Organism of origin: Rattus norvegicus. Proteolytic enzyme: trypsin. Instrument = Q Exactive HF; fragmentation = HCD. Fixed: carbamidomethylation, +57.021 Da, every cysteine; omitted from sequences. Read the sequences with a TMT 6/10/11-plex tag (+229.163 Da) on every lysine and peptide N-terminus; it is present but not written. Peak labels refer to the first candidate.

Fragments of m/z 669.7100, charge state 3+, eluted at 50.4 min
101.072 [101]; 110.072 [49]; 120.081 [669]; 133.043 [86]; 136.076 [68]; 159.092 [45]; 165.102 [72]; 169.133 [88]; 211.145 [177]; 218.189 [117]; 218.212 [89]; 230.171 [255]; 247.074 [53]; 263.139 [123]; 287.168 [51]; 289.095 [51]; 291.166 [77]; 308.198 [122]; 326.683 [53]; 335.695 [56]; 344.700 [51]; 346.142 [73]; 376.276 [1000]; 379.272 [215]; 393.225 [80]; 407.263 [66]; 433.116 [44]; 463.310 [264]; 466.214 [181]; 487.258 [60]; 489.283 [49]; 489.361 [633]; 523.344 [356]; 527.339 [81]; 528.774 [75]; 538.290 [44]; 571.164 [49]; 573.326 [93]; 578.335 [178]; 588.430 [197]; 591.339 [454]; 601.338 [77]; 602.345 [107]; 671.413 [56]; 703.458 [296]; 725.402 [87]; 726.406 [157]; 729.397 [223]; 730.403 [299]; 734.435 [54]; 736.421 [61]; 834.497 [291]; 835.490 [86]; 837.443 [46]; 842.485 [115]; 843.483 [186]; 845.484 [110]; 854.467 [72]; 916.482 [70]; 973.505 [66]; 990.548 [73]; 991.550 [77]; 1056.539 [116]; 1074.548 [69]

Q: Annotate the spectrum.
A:
y1 +K	376.276
y2 +L	489.361
y3 +V	588.430
y4 +D	703.458
y5 +M	834.497
b3 +M(ox)LT	591.339
b6 +PPM	916.482
b7 +G	973.505
b8 +T	1074.548
b3-CH4SO	527.339
b3-H2O	573.326
b8-H2O	1056.539
internal-VMD	346.142
intact tag	230.171

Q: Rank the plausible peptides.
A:
1. M(ox)LTPPMGTVMDVLK, probability 99%

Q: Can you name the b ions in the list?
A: b3, b6, b7 and b8.

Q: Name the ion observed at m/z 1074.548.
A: m/z 1074.548: b8, the first 8 residues (MLTPPMGT), charge 1+.

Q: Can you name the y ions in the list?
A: y1, y2, y3, y4 and y5.